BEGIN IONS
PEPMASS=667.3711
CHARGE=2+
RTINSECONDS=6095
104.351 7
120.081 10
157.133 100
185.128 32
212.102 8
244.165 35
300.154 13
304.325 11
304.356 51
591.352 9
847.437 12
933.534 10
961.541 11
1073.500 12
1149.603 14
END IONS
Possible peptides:
1) AIDTTQLFSLPK: fairly confident, 90%
Formula: C61H100N14O19 | Calculated monoisotopic mass: 1332.7289 Da | Matched intensity: 67% | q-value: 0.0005 | Protein match: Phosphoenolpyruvate carboxykinase [GTP], mitochondrial (PCK2, Q16822) | Protein's organism: Homo sapiens | Residues whose order the peaks leave open: A1-I2, T5-L7, F8-L10, P11-K12
Assigned peaks: 120.081 -> immonium F | 157.133 -> a2 | 185.128 -> b2 | 244.165 -> y2 | 300.154 -> b3 | 591.352 -> y5 | 933.534 -> y8 | 1149.603 -> y10

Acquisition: The origin of the sample is Homo sapiens. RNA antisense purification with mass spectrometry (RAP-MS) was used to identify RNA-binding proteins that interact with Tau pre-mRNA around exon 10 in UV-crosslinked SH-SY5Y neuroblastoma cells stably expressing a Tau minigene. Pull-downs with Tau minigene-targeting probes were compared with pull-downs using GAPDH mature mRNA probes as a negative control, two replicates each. Sample conditions: strain: SH-SY5Y; material: cells; genotype: stably expressing Tau minigene; treatment: Tau minigene pre-mRNA probe pull-down; extract: RNA antisense purification after UV crosslinking. Protein digestion was performed with trypsin. Spectra were recorded on Q Exactive HF using HCD fragmentation.